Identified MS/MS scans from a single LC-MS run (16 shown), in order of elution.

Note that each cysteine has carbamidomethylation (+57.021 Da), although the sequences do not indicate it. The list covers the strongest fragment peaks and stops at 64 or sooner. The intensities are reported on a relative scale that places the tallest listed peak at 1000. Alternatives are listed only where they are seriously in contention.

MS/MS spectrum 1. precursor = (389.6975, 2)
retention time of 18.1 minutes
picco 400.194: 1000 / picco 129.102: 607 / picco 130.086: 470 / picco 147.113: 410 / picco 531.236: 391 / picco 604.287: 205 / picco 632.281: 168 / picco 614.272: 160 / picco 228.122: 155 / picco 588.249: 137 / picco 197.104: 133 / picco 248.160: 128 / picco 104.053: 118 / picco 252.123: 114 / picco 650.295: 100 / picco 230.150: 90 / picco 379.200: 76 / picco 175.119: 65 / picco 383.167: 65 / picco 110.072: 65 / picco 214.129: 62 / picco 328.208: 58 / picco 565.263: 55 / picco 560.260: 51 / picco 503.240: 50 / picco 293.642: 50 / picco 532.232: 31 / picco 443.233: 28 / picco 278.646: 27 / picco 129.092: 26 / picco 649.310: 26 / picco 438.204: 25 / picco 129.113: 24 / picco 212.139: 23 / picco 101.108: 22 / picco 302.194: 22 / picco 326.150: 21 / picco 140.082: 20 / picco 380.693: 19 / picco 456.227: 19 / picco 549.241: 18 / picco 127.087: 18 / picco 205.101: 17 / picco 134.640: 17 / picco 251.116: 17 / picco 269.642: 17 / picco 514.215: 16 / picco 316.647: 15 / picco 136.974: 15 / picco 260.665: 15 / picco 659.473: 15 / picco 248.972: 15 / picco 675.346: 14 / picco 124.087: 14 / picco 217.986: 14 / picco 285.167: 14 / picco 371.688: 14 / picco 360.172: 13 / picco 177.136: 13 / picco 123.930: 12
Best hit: GRADMTK
Assignment confidence: almost certain, 99%
Other candidates: none close
Elemental formula: C30H55N11O11S | Bonds covered: 5 of 6 | Order not shown by the fragments: G1-R2
Ion assignments:
| m/z | ion |
|---|---|
| 147.11 | y1+ +K |
| 248.16 | y2+ +T |
| 379.20 | y3+ +M |
| 565.26 | y5+ +AD |
| 214.13 | b2+ +GR |
| 285.17 | b3+ +A |
| 400.19 | b4+ +D |
| 531.24 | b5+ +M |
| 632.28 | b6+ +T |
| 316.65 | b6++ |
| 129.10 | y1-H2O+ |
| 130.09 | y1-NH3+ |
| 230.15 | y2-H2O+ |
| 197.10 | b2-NH3+ |
| 383.17 | b4-NH3+ |
| 614.27 | b6-H2O+ |
| 503.24 | a5+ |
| 604.29 | a6+ |
| 380.69 | precursor-H2O++ |
| 101.11 | K immonium |
| 104.05 | M immonium |
| 129.11 | R immonium |

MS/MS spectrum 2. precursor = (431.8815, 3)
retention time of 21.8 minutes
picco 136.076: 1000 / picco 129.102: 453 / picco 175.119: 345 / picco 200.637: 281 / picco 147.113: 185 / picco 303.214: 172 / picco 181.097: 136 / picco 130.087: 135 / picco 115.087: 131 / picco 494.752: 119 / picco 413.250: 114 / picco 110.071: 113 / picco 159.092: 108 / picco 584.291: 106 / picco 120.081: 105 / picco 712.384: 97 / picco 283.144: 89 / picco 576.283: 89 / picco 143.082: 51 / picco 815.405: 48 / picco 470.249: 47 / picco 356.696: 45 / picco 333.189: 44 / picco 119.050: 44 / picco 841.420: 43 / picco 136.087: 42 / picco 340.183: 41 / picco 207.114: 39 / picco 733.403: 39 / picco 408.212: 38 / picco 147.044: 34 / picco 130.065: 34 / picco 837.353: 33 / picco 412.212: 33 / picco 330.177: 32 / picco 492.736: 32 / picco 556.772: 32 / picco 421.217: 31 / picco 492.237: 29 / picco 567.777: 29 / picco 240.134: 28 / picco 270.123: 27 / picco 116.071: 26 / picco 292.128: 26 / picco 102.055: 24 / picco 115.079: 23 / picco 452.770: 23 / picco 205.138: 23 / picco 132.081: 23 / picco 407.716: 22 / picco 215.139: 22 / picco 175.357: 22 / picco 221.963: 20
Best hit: AAYFEKNHGTR
Assignment confidence: almost certain, 99%
Other candidates: none close
Elemental formula: C57H84N18O17 | Bonds covered: 8 of 10 | Order not shown by the fragments: G9-T10
Ion assignments:
| m/z | ion |
|---|---|
| 175.12 | y1+ +R |
| 333.19 | y3+ +GT |
| 470.25 | y4+ +H |
| 584.29 | y5+ +N |
| 712.38 | y6+ +K |
| 356.70 | y6++ |
| 841.42 | y7+ +E |
| 421.22 | y7++ |
| 494.75 | y8++ +F |
| 576.28 | y9++ +Y |
| 143.08 | b2+ +AA |
| 412.21 | y7-H2O++ |
| 115.09 | a2+ |
| 102.06 | E immonium |
| 110.07 | H immonium |
| 120.08 | F immonium |
| 136.08 | Y immonium |

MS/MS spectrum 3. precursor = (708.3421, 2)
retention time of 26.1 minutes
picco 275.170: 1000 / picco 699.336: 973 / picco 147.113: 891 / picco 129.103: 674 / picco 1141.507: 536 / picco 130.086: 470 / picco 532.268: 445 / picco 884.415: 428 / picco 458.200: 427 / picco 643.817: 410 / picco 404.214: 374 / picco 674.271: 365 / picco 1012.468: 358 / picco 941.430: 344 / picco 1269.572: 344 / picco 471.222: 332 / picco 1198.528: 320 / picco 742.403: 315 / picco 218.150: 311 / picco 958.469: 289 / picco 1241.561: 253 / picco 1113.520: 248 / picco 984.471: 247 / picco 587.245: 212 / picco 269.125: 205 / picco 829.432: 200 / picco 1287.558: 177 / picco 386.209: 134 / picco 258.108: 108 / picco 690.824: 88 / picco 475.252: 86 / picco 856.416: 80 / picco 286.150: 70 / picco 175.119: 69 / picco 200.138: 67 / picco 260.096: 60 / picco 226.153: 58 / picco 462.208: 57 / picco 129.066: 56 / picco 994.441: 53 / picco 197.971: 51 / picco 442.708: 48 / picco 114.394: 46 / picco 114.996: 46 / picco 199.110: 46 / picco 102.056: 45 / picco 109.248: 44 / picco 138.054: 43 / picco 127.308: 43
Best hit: ERGDESPLGAEGAK
Assignment confidence: almost certain, 99%
Other candidates: none close
Elemental formula: C57H94N18O24 | Bonds covered: 11 of 13 | Order not shown by the fragments: G3-D4, P7-L8
Ion assignments:
| m/z | ion |
|---|---|
| 147.11 | y1+ +K |
| 218.15 | y2+ +A |
| 275.17 | y3+ +G |
| 404.21 | y4+ +E |
| 475.25 | y5+ +A |
| 532.27 | y6+ +G |
| 742.40 | y8+ +PL |
| 829.43 | y9+ +S |
| 958.47 | y10+ +E |
| 643.82 | y13++ +RGD |
| 286.15 | b2+ +ER |
| 458.20 | b4+ +GD |
| 587.25 | b5+ +E |
| 674.27 | b6+ +S |
| 884.42 | b8+ +PL |
| 442.71 | b8++ |
| 941.43 | b9+ +G |
| 471.22 | b9++ |
| 1012.47 | b10+ +A |
| 1141.51 | b11+ +E |
| 1198.53 | b12+ +G |
| 1269.57 | b13+ +A |
| 129.10 | y1-H2O+ |
| 130.09 | y1-NH3+ |
| 200.14 | y2-H2O+ |
| 386.21 | y4-H2O+ |
| 1113.52 | y12-NH3+ |
| 269.13 | b2-NH3+ |
| 462.21 | b9-H2O++ |
| 994.44 | b10-H2O+ |
| 102.06 | a1+ |
| 856.42 | a8+ |
| 984.47 | a10+ |
| 699.34 | precursor-H2O++ |
| 129.07 | int(GA) |
| 258.11 | int(GAE) |

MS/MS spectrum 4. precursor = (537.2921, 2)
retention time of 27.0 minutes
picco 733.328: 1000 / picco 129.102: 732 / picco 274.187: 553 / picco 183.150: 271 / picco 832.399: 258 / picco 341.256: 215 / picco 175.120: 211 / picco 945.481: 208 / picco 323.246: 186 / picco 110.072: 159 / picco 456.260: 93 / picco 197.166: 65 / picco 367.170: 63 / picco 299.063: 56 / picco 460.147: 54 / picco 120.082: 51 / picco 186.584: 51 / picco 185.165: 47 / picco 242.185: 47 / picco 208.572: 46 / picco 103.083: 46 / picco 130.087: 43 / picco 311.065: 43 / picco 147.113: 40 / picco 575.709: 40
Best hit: KLVPSCDVR
Assignment confidence: almost certain, 99%
Other candidates: none close
Elemental formula: C45H80N14O14S | Bonds covered: 5 of 8 | Order not shown by the fragments: P4-D7
Ion assignments:
| m/z | ion |
|---|---|
| 175.12 | y1+ +R |
| 274.19 | y2+ +V |
| 733.33 | y6+ |
| 367.17 | y6++ |
| 832.40 | y7+ +V |
| 945.48 | y8+ +L |
| 242.19 | b2+ +KL |
| 341.26 | b3+ +V |
| 323.25 | b3-H2O+ |
| 460.15 | int(PSCD) |

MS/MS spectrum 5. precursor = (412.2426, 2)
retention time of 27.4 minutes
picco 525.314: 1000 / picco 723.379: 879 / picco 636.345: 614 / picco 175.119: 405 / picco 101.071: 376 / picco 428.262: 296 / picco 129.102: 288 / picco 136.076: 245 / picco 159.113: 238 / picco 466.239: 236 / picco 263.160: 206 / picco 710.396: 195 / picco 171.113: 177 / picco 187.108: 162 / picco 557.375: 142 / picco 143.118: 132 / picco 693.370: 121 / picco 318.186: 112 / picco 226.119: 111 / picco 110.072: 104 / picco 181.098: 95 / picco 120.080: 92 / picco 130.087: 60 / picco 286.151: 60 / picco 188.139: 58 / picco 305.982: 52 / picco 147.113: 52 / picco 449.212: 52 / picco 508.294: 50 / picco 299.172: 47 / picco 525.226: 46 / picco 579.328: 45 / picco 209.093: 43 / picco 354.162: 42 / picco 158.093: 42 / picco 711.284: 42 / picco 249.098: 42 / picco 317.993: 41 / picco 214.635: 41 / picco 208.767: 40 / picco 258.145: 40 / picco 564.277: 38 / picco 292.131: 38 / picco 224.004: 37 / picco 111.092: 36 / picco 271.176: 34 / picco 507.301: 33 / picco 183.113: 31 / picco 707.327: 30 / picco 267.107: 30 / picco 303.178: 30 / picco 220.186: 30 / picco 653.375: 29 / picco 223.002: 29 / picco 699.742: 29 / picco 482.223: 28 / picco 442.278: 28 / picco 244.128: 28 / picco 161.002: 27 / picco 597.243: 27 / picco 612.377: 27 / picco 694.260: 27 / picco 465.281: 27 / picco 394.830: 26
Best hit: LGQPPGVR
Assignment confidence: almost certain, 99%
Other candidates: none close
Elemental formula: C36H62N12O10 | Bonds covered: 5 of 7 | Order not shown by the fragments: P5-V7
Ion assignments:
| m/z | ion |
|---|---|
| 175.12 | y1+ +R |
| 428.26 | y4+ +PGV |
| 214.64 | y4++ |
| 525.31 | y5+ +P |
| 263.16 | y5++ |
| 653.38 | y6+ +Q |
| 710.40 | y7+ +G |
| 171.11 | b2+ +LG |
| 299.17 | b3+ +Q |
| 158.09 | y1-NH3+ |
| 636.35 | y6-NH3+ |
| 693.37 | y7-NH3+ |
| 143.12 | a2+ |
| 271.18 | a3+ |
| 226.12 | int(QP) |
| 101.07 | Q immonium |

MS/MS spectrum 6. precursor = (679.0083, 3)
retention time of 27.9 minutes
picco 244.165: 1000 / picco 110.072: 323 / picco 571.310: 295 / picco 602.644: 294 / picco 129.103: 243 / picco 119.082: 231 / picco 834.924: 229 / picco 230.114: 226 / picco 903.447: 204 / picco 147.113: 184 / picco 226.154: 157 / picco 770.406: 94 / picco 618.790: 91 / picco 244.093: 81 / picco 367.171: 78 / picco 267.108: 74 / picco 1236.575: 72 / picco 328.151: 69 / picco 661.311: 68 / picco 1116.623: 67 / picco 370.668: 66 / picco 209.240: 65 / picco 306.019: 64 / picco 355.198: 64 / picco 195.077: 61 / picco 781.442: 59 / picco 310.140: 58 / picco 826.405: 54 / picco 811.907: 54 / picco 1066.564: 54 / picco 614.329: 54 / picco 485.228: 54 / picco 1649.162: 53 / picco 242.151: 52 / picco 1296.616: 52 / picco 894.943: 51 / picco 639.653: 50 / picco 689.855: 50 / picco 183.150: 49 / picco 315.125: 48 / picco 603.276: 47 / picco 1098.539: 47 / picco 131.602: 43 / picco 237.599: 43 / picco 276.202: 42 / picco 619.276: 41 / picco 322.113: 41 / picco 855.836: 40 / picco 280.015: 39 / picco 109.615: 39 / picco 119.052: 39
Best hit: TQHETTRDPSTPLPTEPK
Assignment confidence: highly likely, 90%
Other candidates: none close
Elemental formula: C86H139N25O32 | Bonds covered: 8 of 17 | Order not shown by the fragments: T1-Q2, T5-D8, P9-T11, P12-L13, P14-E16
Ion assignments:
| m/z | ion |
|---|---|
| 147.11 | y1+ +K |
| 244.17 | y2+ +P |
| 571.31 | y5+ +PTE |
| 781.44 | y7+ +PL |
| 1066.56 | y10+ +PST |
| 770.41 | y14++ |
| 834.92 | y15++ +E |
| 903.45 | y16++ +H |
| 230.11 | b2+ +TQ |
| 367.17 | b3+ +H |
| 485.23 | b8++ |
| 129.10 | y1-H2O+ |
| 226.15 | y2-H2O+ |
| 355.20 | y3-H2O+ |
| 826.41 | y15-NH3++ |
| 894.94 | y16-NH3++ |
| 1236.58 | b11-H2O+ |
| 618.79 | b11-H2O++ |
| 619.28 | b11-NH3++ |
| 267.11 | int(HE) |
| 310.14 | int(PTE-H2O) |
| 328.15 | int(PTE) |
| 110.07 | H immonium |

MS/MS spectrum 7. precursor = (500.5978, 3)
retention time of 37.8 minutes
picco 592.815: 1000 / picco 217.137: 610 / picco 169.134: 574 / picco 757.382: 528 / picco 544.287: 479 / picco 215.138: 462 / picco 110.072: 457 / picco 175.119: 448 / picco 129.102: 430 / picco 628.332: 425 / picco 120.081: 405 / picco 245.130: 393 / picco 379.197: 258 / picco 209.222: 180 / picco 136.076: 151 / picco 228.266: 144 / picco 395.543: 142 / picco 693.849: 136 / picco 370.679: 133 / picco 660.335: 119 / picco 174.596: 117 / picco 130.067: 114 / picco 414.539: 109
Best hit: LMAPGCEPLTVRR
Assignment confidence: highly likely, 90%
Other candidates: none close
Elemental formula: C63H110N20O18S2 | Bonds covered: 5 of 12 | Order not shown by the fragments: G5-R12
Ion assignments:
| m/z | ion |
|---|---|
| 175.12 | y1+ +R |
| 544.29 | y9++ |
| 592.82 | y10++ +P |
| 395.54 | y10+++ |
| 628.33 | y11++ +A |
| 693.85 | y12++ +M |
| 245.13 | b2+ +LM |
| 217.14 | a2+ |
| 215.14 | int(LT) |

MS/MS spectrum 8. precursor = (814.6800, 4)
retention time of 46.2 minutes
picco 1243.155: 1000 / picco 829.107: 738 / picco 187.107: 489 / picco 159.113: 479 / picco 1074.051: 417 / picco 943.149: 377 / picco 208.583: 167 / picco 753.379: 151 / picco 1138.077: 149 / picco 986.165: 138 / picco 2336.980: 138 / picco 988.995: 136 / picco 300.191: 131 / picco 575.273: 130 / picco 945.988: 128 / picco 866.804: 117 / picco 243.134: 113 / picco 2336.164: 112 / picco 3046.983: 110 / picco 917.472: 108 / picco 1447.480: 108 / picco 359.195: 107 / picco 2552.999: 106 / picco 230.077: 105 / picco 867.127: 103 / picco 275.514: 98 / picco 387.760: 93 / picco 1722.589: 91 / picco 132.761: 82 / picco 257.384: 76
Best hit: SVLEGGDIPLQGLSGLKRPSSSASTKDSESPR
Assignment confidence: highly likely, 90%
Other candidates: none close
Elemental formula: C136H231N41O51 | Bonds covered: 10 of 31 | Order not shown by the fragments: S1-V2, G5-D7, P9-L10, G12-L13, S14-D27, S28-E29, S30-R32
Ion assignments:
| m/z | ion |
|---|---|
| 359.20 | y3+ +SPR |
| 575.27 | y5+ +SE |
| 989.00 | y19++ |
| 1074.05 | y21++ +GL |
| 1138.08 | y22++ +Q |
| 1243.16 | y24++ +PL |
| 829.11 | y24+++ |
| 866.80 | y25+++ +I |
| 943.15 | y28+++ +GGD |
| 986.17 | y29+++ +E |
| 187.11 | b2+ +SV |
| 300.19 | b3+ +L |
| 753.38 | b8-H2O+ |
| 159.11 | a2+ |
| 230.08 | int(GGD) |
| 243.13 | int(LE) |

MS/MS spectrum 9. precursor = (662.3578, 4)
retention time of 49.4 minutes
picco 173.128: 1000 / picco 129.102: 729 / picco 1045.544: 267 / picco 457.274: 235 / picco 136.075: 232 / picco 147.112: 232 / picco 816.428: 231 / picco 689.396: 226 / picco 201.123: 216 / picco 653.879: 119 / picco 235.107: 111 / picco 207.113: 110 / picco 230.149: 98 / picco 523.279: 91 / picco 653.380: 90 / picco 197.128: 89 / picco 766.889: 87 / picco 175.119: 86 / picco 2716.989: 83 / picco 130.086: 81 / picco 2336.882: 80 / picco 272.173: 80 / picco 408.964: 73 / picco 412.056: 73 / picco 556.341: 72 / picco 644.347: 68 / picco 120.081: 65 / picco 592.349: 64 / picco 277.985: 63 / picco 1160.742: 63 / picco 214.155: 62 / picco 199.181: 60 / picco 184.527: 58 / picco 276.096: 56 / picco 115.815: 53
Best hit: SLEETSKLIIEETKPCVPVSMKK
Assignment confidence: highly likely, 90%
Other candidates: none close
Elemental formula: C115H200N28O38S2 | Bonds covered: 6 of 22 | Order not shown by the fragments: S1-L2, E3-I10, E11-K14, P15-V17, V19-K22
Ion assignments:
| m/z | ion |
|---|---|
| 147.11 | y1+ +K |
| 592.35 | y5+ |
| 689.40 | y6+ +P |
| 1045.54 | y9+ +PCV |
| 523.28 | y9++ |
| 766.89 | y13++ |
| 201.12 | b2+ +SL |
| 129.10 | y1-H2O+ |
| 130.09 | y1-NH3+ |
| 173.13 | a2+ |
| 197.13 | int(VP) |
| 230.15 | int(TK) |

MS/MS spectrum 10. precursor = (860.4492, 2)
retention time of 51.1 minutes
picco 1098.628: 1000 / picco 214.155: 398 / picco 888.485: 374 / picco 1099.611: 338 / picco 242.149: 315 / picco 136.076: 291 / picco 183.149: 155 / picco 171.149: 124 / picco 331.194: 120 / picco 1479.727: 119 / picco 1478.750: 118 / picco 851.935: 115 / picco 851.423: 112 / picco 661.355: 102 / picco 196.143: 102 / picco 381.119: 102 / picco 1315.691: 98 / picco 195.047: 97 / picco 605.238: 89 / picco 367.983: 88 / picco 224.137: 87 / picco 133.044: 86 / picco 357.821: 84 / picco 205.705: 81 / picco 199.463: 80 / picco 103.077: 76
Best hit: QIYGCPLGGIGGGTITR
Assignment confidence: highly likely, 90%
Other candidates: none close
Elemental formula: C74H122N22O23S | Bonds covered: 5 of 16 | Order not shown by the fragments: Q1-I2, G4-C5, P6-L7, G8-I10, G11-R17
Ion assignments:
| m/z | ion |
|---|---|
| 661.36 | y7+ |
| 888.49 | y10+ +GGI |
| 1098.63 | y12+ +PL |
| 1315.69 | y14+ +GC |
| 1478.75 | y15+ +Y |
| 242.15 | b2+ +QI |
| 224.14 | b2-H2O+ |
| 605.24 | b5-NH3+ |
| 214.16 | a2+ |
| 851.94 | precursor-NH3++ |
| 133.04 | C(cam) immonium |
| 136.08 | Y immonium |

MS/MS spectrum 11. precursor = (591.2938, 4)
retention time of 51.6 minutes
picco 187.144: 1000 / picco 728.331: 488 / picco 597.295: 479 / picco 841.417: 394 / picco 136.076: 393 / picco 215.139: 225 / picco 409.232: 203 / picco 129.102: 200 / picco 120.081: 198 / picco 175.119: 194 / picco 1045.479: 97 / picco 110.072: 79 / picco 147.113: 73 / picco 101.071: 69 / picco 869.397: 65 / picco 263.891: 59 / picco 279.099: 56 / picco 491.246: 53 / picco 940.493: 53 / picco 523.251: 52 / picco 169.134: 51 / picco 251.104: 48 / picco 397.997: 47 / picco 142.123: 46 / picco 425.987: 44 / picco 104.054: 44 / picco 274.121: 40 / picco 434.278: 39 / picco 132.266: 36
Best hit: TIIDKSSENGVDYVIMGMPHR
Assignment confidence: highly likely, 90%
Other candidates: none close
Elemental formula: C101H164N28O33S2 | Bonds covered: 7 of 20 | Order not shown by the fragments: T1-I2, I3-Y13, G17-M18, P19-H20
Ion assignments:
| m/z | ion |
|---|---|
| 175.12 | y1+ +R |
| 409.23 | y3+ +PH |
| 597.30 | y5+ +GM |
| 728.33 | y6+ +M |
| 841.42 | y7+ +I |
| 940.49 | y8+ +V |
| 215.14 | b2+ +TI |
| 187.14 | a2+ |
| 251.10 | int(DY-CO) |
| 279.10 | int(DY) |
| 104.05 | M immonium |
| 110.07 | H immonium |
| 136.08 | Y immonium |

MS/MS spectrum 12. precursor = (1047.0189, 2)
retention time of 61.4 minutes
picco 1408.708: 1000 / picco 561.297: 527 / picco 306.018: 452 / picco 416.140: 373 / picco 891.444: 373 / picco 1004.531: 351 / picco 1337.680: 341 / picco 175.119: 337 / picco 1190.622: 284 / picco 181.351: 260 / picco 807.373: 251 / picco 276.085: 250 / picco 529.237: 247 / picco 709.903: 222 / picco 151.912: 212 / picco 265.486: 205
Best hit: NGEDLGVAFWISKDSLADR
Assignment confidence: highly likely, 90%
Other candidates: none close
Elemental formula: C92H141N25O31 | Bonds covered: 8 of 18 | Order not shown by the fragments: N1-D4, L5-V7, S12-D14, S15-D18
Ion assignments:
| m/z | ion |
|---|---|
| 175.12 | y1+ +R |
| 561.30 | y5+ |
| 891.44 | y8+ +SKD |
| 1004.53 | y9+ +I |
| 1190.62 | y10+ +W |
| 1337.68 | y11+ +F |
| 1408.71 | y12+ +A |
| 416.14 | b4+ |

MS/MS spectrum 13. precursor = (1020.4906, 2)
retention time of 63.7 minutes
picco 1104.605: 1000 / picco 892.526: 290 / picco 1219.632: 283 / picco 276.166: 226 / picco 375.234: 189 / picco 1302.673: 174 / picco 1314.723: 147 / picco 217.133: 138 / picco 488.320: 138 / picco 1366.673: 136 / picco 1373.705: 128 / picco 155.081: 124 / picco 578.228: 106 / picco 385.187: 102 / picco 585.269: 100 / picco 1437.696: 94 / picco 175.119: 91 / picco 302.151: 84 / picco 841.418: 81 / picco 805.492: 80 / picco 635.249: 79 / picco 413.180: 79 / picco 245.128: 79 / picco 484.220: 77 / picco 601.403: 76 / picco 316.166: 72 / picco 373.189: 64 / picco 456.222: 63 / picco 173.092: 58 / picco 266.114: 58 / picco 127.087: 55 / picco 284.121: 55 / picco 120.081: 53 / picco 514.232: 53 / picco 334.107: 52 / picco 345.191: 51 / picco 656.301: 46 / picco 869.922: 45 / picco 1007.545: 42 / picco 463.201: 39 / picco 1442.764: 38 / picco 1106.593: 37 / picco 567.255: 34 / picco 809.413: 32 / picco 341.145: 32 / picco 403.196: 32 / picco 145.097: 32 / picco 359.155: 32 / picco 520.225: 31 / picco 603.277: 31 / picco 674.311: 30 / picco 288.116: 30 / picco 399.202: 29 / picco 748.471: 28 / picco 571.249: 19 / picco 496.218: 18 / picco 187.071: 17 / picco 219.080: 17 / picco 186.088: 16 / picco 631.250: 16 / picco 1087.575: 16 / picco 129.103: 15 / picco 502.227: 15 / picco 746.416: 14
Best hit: ATEGPFAM[Oxidation]DPDSGFLLVTR
Assignment confidence: almost certain, 99%
Other candidates: none close
Elemental formula: C90H138N22O30S | Bonds covered: 16 of 18 | Order not shown by the fragments: A1-T2, P5-F6
Ion assignments:
| m/z | ion |
|---|---|
| 175.12 | y1+ +R |
| 276.17 | y2+ +T |
| 375.23 | y3+ +V |
| 488.32 | y4+ +L |
| 601.40 | y5+ +L |
| 748.47 | y6+ +F |
| 805.49 | y7+ +G |
| 892.53 | y8+ +S |
| 1007.55 | y9+ +D |
| 1104.61 | y10+ +P |
| 1219.63 | y11+ +D |
| 1366.67 | y12+ +M[Oxidation] |
| 1437.70 | y13+ +A |
| 841.42 | y15++ +PF |
| 869.92 | y16++ +G |
| 173.09 | b2+ +AT |
| 359.16 | b4+ +EG |
| 603.28 | b6+ +PF |
| 674.31 | b7+ +A |
| 1087.58 | y10-NH3+ |
| 1302.67 | y12-CH4SO+ |
| 1373.71 | y13-CH4SO+ |
| 809.41 | y15-CH4SO++ |
| 155.08 | b2-H2O+ |
| 284.12 | b3-H2O+ |
| 341.15 | b4-H2O+ |
| 585.27 | b6-H2O+ |
| 656.30 | b7-H2O+ |
| 145.10 | a2+ |
| 187.07 | int(EG) |
| 217.13 | int(PF-CO) |
| 219.08 | int(AM[Oxidation]) |
| 245.13 | int(PF) |
| 288.12 | int(TEG) |
| 302.15 | int(GPF) |
| 316.17 | int(PFA) |
| 334.11 | int(AM[Oxidation]D) |
| 373.19 | int(GPFA) |
| 463.20 | int(PFAM[Oxidation]) |
| 578.23 | int(PFAM[Oxidation]D) |
| 120.08 | F immonium |

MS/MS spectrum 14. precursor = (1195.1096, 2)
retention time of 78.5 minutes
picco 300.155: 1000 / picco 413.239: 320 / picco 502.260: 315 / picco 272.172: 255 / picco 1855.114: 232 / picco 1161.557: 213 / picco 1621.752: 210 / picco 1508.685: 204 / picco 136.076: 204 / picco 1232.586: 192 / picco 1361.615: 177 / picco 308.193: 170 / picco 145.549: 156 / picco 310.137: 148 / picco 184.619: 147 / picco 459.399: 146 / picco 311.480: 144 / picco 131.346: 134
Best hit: DIALVQQLFEALCKEEPETR
Assignment confidence: highly likely, 90%
Other candidates: none close
Elemental formula: C104H169N27O35S | Bonds covered: 7 of 19 | Order not shown by the fragments: D1-A3, V5-L8, L12-E16, P17-R20
Ion assignments:
| m/z | ion |
|---|---|
| 502.26 | y4+ |
| 1161.56 | y9+ |
| 1232.59 | y10+ +A |
| 1361.62 | y11+ +E |
| 1508.69 | y12+ +F |
| 300.16 | b3+ +DIA |
| 413.24 | b4+ +L |

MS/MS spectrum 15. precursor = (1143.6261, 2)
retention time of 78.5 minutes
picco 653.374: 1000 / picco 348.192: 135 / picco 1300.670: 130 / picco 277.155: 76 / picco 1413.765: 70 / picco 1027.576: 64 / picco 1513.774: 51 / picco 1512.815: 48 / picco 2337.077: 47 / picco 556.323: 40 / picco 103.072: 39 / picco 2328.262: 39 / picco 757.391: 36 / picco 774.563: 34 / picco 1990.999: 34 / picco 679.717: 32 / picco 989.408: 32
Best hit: YLALANQVLSWNFLPPNLGR
Assignment confidence: highly likely, 90%
Other candidates: none close
Elemental formula: C108H164N28O27 | Bonds covered: 8 of 19 | Order not shown by the fragments: Y1-L2, L4-Q7, S10-W11, N12-L14, P16-R20
Ion assignments:
| m/z | ion |
|---|---|
| 556.32 | y5+ |
| 653.37 | y6+ +P |
| 1027.58 | y9+ +NFL |
| 1300.67 | y11+ +SW |
| 1413.77 | y12+ +L |
| 1512.82 | y13+ +V |
| 277.16 | b2+ +YL |
| 348.19 | b3+ +A |
| 757.39 | b7-NH3+ |

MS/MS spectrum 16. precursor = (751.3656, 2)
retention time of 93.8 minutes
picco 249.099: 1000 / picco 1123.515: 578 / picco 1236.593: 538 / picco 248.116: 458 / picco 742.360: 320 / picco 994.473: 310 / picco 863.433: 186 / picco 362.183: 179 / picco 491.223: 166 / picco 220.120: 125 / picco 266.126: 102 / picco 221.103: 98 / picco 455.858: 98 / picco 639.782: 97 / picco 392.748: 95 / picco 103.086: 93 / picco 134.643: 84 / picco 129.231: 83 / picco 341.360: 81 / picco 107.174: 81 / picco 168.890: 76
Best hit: QHIEMSTTGWVGR
Assignment confidence: highly likely, 90%
Other candidates: none close
Elemental formula: C64H100N20O20S | Bonds covered: 4 of 12 | Order not shown by the fragments: Q1-H2, S6-R13
Ion assignments:
| m/z | ion |
|---|---|
| 863.43 | y8+ |
| 994.47 | y9+ +M |
| 1123.52 | y10+ +E |
| 1236.59 | y11+ +I |
| 266.13 | b2+ +QH |
| 248.12 | b2-H2O+ |
| 249.10 | b2-NH3+ |
| 362.18 | b3-NH3+ |
| 491.22 | b4-NH3+ |
| 742.36 | precursor-H2O++ |

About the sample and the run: The sample material stems from Homo sapiens. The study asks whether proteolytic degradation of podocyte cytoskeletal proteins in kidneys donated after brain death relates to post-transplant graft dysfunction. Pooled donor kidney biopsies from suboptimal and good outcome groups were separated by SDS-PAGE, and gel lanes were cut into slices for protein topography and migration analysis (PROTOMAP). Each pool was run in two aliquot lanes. The peptides result from digestion with trypsin. Source instrument: Q Exactive HF.